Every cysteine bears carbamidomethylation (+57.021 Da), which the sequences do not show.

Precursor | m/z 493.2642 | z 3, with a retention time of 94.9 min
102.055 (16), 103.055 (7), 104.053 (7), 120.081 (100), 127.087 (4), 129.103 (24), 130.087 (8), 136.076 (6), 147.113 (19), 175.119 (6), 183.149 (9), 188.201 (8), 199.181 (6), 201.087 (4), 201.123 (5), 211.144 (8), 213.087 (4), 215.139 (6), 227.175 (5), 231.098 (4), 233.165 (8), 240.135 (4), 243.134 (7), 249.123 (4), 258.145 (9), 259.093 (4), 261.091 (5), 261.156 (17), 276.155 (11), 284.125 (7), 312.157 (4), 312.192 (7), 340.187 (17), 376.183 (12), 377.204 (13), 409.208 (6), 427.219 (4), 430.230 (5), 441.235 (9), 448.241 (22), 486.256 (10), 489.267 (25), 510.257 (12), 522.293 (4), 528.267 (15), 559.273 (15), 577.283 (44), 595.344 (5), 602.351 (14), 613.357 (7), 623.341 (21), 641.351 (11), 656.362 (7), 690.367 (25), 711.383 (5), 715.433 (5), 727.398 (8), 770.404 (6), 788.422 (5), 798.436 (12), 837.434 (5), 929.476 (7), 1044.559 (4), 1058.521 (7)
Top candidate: TPIESLFIEATEK
P(correct): 0.99
Alternatives: n/a
Modifications: none
Chemical formula: C67H108N14O23
Calculated mass: 1476.7712 Da
Share of listed intensity explained: 67%
From protein: Unconventional myosin-IXb (MYO9B, Q13459)
Location: 1530-1542
Species: Homo sapiens
Precursor neutral mass: 1476.771 Da
Stretches of unproven order: T1-I3
Ion assignments:
ion	m/z
F immonium	120.08
y5	577.28
y6	690.37
y1-18	129.10
y4	448.24
b6-18	623.34
y1	147.11
int PIE	340.19
E immonium	102.06
y5-18	559.27
b5	528.27
y3	377.20
b5-18	510.26
b6	641.35
y2	276.16
b4	441.24
int PI-28	183.15
y2-18	258.15
int PI	211.14
y1-17	130.09
a6	613.36
int IE	243.13
b3	312.19
int IE-28	215.14
b7-18	770.40
b7	788.42
y7	837.43
int SL	201.12
y4-18	430.23
int TE	231.10
int PIES	427.22
int TE-18	213.09
int EA	201.09
Likely co-fragmented peptide: KIEDLGAAMEEALILDNK, 4+, precursor 494.01. Ions: y2 261.16, y3 376.18, b4 486.26, y4 489.27, y5 602.35, b6 656.36, y6 715.43, b7 727.40, b8 798.44, b9 929.48, y9 1044.56, b10 1058.52

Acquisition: Source organism: Homo sapiens. The sample: material: bladder tissue; method: LC-MS/MS, Q Exactive HF. The proteins underwent trypsin digestion. Fragmented by HCD.